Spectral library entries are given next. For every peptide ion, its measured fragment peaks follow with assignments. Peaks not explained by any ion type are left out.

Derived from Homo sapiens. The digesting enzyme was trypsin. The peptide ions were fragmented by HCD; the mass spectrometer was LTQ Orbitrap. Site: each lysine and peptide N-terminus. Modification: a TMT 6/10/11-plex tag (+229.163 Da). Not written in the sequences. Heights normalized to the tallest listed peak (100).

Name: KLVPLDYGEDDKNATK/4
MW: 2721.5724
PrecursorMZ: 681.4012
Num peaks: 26
136.076 10 Y immonium
230.171 81 whole tag
294.218 45 b1^2
326.171 15 int PLD
350.760 95 b2^2
376.276 22 y1
400.295 100 b3^2
477.324 15 y2
505.364 8 b5^2
510.335 38 y5^2
548.362 12 y3
562.877 41 b6^2
567.849 22 y6^2
587.429 19 b1
625.362 10 y7^2
662.405 14 y4
672.518 5 a2
700.513 22 b2
718.393 16 y9^2
771.587 7 a3
799.581 23 b3
799.927 27 y10^2
913.982 9 y12^2
953.501 5 y13-18^2
962.507 37 y13^2
1124.747 7 b6
Estimated probability: 99%

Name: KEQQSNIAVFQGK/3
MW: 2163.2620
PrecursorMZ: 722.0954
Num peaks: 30
120.081 14 F immonium
230.170 44 whole tag
358.738 6 b2^2
376.276 17 y1
422.768 6 b3^2
433.297 40 y2
486.798 16 b4^2
521.309 5 b5-18^2
530.314 25 b5^2
543.344 3 y3-18
544.331 10 y3-17
561.356 22 y3
578.330 11 b6-18^2
587.335 100 b6^2
587.431 4 b1
634.872 3 b7-18^2
643.878 30 b7^2
670.885 6 b8-17^2
679.396 36 b8^2
708.425 35 y4
716.470 3 b2
728.930 6 b9^2
807.493 16 y5
844.528 3 b3
878.529 19 y6
972.588 3 b4
1059.611 3 b5
1173.664 9 b6
1286.745 3 b7
1357.785 3 b8
Estimated probability: 99%

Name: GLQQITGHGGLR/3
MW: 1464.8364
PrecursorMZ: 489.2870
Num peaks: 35
110.071 73 H immonium
112.087 4 R-17 immonium
158.092 9 y1-17
167.093 10 int GH-28
175.119 32 y1
195.088 20 int GH
230.170 24 whole tag
252.109 8 int GHG
270.156 21 y5^2
271.177 4 y2-17
287.192 24 b1
296.136 7 int TGH
298.667 6 y6^2
309.130 3 int GHGG
345.224 4 y3
349.191 4 y7^2
372.281 26 a2
385.220 7 y4-17
400.276 80 b2
402.246 46 y4
500.340 17 a3
522.279 6 y5-17
528.335 100 b3
539.305 14 y5
579.301 4 y6-17
596.327 38 y6
628.399 22 a4
639.367 6 b4-17
656.393 59 b4
679.364 4 y7-18
680.351 6 y7-17
697.375 64 y7
769.477 5 b5
810.458 13 y8
938.517 3 y9
Estimated probability: 99%